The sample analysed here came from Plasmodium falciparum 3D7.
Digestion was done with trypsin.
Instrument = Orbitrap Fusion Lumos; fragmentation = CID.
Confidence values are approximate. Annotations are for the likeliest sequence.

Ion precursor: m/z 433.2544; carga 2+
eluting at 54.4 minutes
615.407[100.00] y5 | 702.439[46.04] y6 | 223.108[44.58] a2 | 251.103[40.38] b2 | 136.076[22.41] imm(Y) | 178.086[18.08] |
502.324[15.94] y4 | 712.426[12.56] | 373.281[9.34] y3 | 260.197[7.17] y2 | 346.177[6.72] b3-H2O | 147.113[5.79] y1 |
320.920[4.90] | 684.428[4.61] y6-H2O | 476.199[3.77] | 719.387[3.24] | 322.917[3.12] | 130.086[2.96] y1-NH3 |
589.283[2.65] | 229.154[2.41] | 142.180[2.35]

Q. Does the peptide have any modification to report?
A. Modifications to report: none.

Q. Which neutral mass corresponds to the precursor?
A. 864.494 Da, i.e. (m/z − 1.00728) × 2.

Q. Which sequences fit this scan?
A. YSLELIK
Match confidence: firm
Runners-up: nothing close

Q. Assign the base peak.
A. At m/z 615.407: y5, corresponding to the last 5 residues (LELIK), charge 1+.

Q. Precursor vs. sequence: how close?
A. Theoretical m/z 433.2551; mass error -1.6 ppm.